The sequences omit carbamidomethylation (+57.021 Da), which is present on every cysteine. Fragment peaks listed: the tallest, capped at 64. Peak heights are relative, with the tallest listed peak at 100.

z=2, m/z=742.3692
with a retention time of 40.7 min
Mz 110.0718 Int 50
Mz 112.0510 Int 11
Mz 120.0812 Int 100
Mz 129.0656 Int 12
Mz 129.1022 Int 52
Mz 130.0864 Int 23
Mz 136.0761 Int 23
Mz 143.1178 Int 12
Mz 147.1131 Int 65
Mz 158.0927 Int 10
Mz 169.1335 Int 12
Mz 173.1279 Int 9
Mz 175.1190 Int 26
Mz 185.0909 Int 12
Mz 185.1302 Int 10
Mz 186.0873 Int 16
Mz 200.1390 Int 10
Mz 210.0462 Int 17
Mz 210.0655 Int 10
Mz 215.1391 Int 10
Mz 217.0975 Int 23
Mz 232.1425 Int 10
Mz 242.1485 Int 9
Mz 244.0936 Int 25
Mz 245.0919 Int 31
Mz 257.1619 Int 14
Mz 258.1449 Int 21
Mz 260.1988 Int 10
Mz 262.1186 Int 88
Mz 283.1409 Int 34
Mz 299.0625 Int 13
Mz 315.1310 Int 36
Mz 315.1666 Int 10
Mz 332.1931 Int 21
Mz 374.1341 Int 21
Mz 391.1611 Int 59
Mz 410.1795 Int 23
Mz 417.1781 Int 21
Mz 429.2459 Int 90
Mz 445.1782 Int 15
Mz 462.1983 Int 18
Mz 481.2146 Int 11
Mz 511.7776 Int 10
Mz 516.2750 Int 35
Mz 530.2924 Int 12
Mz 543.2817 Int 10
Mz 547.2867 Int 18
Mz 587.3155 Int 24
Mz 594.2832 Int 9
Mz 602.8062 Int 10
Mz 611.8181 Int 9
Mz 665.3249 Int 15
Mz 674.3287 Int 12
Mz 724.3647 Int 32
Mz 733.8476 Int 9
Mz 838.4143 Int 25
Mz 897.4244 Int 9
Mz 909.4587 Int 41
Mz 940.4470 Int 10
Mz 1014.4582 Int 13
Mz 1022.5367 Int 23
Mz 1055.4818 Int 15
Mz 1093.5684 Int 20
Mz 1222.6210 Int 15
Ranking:
1. FNEALANHASPGQK (prob. 99%)
Cleavages seen: 11 of 13
Protein match: SRP54-type proteins GTP-binding domain-containing protein (CELE_F38A1.8, G4RYA5)
Precursor neutral mass: 1482.724 Da
Fragment assignments: 110.0718: H immonium, 120.0812: F immonium, 129.1022: y1-H2O+, 130.0864: y1-NH3+, 147.1131: y1+, 158.0927: internal AN-CO, 185.0909: internal SP, 185.1302: internal AL, 186.0873: internal AN, 244.0936: internal NE, 245.0919: b2-NH3+, 257.1619: y2-H2O+, 258.1449: y2-NH3+, 262.1186: b2+, 283.1409: internal PGQ, 315.1310: internal NEA, 315.1666: y3-NH3+, 332.1931: y3+, 374.1341: b3-NH3+, 391.1611: b3+, 410.1795: internal NHAS, 429.2459: y4+, 445.1782: b4-NH3+, 462.1983: b4+, 511.7776: y10++, 516.2750: y5+, 547.2867: y11++, 587.3155: y6+, 602.8062: y12-H2O++, 611.8181: y12++, 724.3647: y7+, 733.8476: parent-NH3++, 838.4143: y8+, 897.4244: b8+, 909.4587: y9+, 1022.5367: y10+, 1055.4818: b10+, 1093.5684: y11+, 1222.6210: y12+

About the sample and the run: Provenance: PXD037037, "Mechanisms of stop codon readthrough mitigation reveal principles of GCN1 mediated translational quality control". Organisms in this study: Caenorhabditis elegans and Homo sapiens. Protease for the digest: trypsin. These are HCD spectra acquired on Q Exactive HF.